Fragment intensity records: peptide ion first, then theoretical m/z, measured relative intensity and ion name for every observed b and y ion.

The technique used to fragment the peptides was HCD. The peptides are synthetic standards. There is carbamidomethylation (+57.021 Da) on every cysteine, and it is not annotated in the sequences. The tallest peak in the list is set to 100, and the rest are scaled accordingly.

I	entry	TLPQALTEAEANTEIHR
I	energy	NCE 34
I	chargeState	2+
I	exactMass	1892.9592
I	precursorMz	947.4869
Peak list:
175.119 [29] <y1>
215.139 [16] <b2>
312.178 [19] <y2>
425.262 [14] <y3>
440.250 [4] <b4>
511.287 [15] <b5>
554.305 [10] <y4>
655.352 [8] <y5>
727.865 [5] <y13^2+>
769.395 [17] <y6>
840.421 [85] <y15^2+>
840.432 [85] <y7>
969.475 [36] <y8>
1040.512 [53] <y9>
1169.555 [44] <y10>
1270.602 [100] <y11>
1383.686 [54] <y12>
1454.723 [48] <y13>
1582.782 [6] <y14>
1679.835 [13] <y15>

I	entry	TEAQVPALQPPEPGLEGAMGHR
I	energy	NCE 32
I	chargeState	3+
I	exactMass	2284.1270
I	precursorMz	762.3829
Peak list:
175.119 [7] <y1>
231.098 [29] <b2>
302.135 [12] <b3>
369.199 [2] <y3>
430.193 [17] <b4>
464.227 [1] <y9^2+>
500.240 [2] <y4>
512.753 [17] <y10^2+>
529.262 [11] <b5>
571.277 [2] <y5>
625.801 [6] <y12^2+>
626.314 [2] <b6>
628.298 [11] <y6>
674.327 [100] <y13^2+>
697.352 [4] <b7>
757.341 [6] <y7>
794.899 [1] <y15^2+>
810.436 [2] <b8>
870.425 [3] <y8>
878.944 [8] <y17^2+>
927.447 [3] <y9>
928.478 [3] <y18^2+>
938.494 [2] <b9>
1024.499 [31] <y10>
1153.542 [4] <y11>
1250.595 [15] <y12>
1347.647 [49] <y13>
1475.706 [2] <y14>

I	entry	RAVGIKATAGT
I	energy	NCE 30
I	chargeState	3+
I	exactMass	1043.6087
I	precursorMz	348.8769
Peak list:
120.066 [38] <y1>
177.087 [5] <y2>
228.146 [11] <b2>
248.124 [2] <y3>
327.214 [9] <b3>
348.729 [100] <b7^2+>
384.235 [76] <b4>
399.253 [8] <b8^2+>
497.319 [49] <b5>
625.414 [9] <b6>
696.452 [3] <b7>

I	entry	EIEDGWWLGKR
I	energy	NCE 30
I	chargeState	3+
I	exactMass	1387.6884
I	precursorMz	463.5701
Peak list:
175.119 [27] <y1>
180.621 [5] <y3^2+>
237.163 [8] <y4^2+>
243.134 [7] <b2>
303.214 [5] <y2>
330.203 [34] <y5^2+>
360.235 [87] <y3>
423.243 [15] <y6^2+>
451.753 [64] <y7^2+>
473.319 [86] <y4>
509.267 [58] <y8^2+>
573.788 [57] <y9^2+>
630.330 [3] <y10^2+>
659.399 [100] <y5>
845.478 [7] <y6>
902.500 [10] <y7>
1017.526 [4] <y8>

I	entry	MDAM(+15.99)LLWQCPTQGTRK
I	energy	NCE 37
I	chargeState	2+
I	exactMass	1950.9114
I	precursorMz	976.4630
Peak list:
247.075 [30] <b2>
318.112 [83] <b3>
465.147 [49] <b4>
589.342 [14] <y5>
787.442 [55] <y7>
947.473 [66] <y8>
1075.531 [64] <y9>
1261.611 [100] <y10>
1374.695 [48] <y11>

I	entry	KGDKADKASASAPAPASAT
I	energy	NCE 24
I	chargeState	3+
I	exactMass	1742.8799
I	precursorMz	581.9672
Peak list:
120.066 [24] <y1>
191.103 [13] <y2>
278.135 [6] <y3>
301.151 [2] <b3>
407.725 [1] <b8^2+>
446.225 [14] <y5>
486.759 [4] <b10^2+>
530.275 [6] <b11^2+>
565.794 [28] <b12^2+>
614.314 [6] <y7>
614.320 [6] <b13^2+>
615.310 [2] <b6>
649.839 [100] <b14^2+>
685.352 [2] <y8>
698.365 [4] <b15^2+>
733.884 [47] <b16^2+>
777.400 [51] <b17^2+>
812.918 [46] <b18^2+>
814.442 [2] <b8>
1130.580 [3] <b12>

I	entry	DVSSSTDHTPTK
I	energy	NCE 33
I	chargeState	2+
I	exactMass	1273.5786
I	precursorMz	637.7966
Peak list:
147.113 [12] <y1>
215.103 [70] <b2>
302.135 [14] <b3>
345.213 [44] <y3>
446.261 [17] <y4>
487.233 [21] <y9^2+>
530.749 [80] <y10^2+>
583.320 [14] <y5>
799.394 [21] <y7>
886.427 [34] <y8>
930.380 [21] <b9>
973.458 [32] <y9>
1060.491 [100] <y10>

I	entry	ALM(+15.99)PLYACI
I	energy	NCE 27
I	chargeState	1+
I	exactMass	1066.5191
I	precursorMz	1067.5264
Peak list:
292.133 [9] <y2>
332.164 [34] <b3>
542.301 [22] <b5>
705.364 [33] <b6>
736.370 [100] <y6>
776.401 [30] <b7>
936.432 [10] <b8>

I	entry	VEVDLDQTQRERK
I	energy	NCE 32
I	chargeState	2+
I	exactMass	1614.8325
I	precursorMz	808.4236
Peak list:
147.113 [4] <y1>
229.118 [30] <b2>
303.214 [11] <y2>
328.187 [5] <b3>
443.214 [10] <b4>
473.265 [100] <y7^2+>
530.778 [5] <y8^2+>
587.320 [87] <y9^2+>
644.834 [6] <y10^2+>
671.325 [4] <b6>
694.368 [45] <y11^2+>
735.371 [25] <b12^2+>
945.522 [4] <y7>
1313.633 [9] <b11>

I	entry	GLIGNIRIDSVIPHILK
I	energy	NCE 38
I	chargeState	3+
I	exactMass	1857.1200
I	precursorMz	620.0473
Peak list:
147.113 [31] <y1>
171.113 [45] <b2>
260.197 [27] <y2>
284.197 [3] <b3>
304.200 [9] <y5^2+>
341.218 [7] <b4>
373.281 [41] <y3>
510.340 [18] <y4>
607.393 [100] <y5>
702.440 [5] <y12^2+>
720.477 [12] <y6>
724.446 [3] <b7>
759.462 [8] <y13^2+>
787.972 [62] <y14^2+>
844.515 [29] <y15^2+>
906.577 [8] <y8>
952.557 [14] <b9>
1021.604 [9] <y9>
1039.589 [11] <b10>
1134.688 [3] <y10>
1138.658 [11] <b11>
1251.742 [2] <b12>

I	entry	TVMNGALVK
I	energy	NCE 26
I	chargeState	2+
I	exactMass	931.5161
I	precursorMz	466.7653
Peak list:
147.113 [6] <y1>
201.123 [31] <b2>
244.166 [1] <y5^2+>
246.181 [3] <y2>
332.164 [1] <b3>
359.265 [2] <y3>
366.707 [3] <y7^2+>
416.241 [1] <y8^2+>
487.324 [5] <y5>
601.367 [19] <y6>
732.407 [100] <y7>
831.476 [3] <y8>

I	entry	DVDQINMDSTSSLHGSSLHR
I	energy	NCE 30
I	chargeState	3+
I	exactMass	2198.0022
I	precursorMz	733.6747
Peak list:
175.119 [21] <y1>
215.103 [54] <b2>
330.130 [10] <b3>
458.188 [38] <b4>
599.326 [13] <y5>
634.821 [21] <y12^2+>
656.347 [71] <y6>
692.334 [43] <y13^2+>
757.854 [36] <y14^2+>
793.406 [51] <y7>
814.876 [100] <y15^2+>
871.418 [70] <y16^2+>
992.961 [37] <y18^2+>
1080.554 [14] <y10>